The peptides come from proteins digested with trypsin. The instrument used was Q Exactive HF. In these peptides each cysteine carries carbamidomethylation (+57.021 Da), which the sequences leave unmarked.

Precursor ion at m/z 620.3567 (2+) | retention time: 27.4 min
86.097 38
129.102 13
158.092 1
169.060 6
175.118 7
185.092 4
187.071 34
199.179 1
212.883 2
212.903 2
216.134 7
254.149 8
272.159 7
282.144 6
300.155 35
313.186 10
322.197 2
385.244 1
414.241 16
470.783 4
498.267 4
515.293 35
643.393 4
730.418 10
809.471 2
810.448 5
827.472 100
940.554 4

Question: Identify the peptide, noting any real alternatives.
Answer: EGLLPSKPATAR
Posterior probability: 99%

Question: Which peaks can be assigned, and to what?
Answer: 86.10: immonium L/I, 158.09: y1-NH3, 169.06: b2-H2O, 175.12: y1, 185.09: internal PS, 187.07: b2, 216.13: internal SK, 272.16: a3, 282.14: b3-H2O, 300.16: b3, 313.19: internal PSK, 322.20: y6(2+), 414.24: y8(2+), 470.78: y9(2+), 498.27: y5-NH3, 515.29: y5, 643.39: y6, 730.42: y7, 809.47: y8-H2O, 810.45: y8-NH3, 827.47: y8, 940.55: y9

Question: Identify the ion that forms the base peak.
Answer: m/z 827.472 corresponds to y8, i.e. the last 8 residues (PSKPATAR), charge 1+.

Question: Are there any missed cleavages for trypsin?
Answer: Missed cleavages: none.

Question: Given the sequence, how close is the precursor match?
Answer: Theoretical m/z = 620.3564, thus error = +0.5 ppm.

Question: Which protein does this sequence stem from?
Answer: Small ribosomal subunit protein bS21 (rpsU, N0B9X2, Hyphomicrobium denitrificans), residues 65 to 76.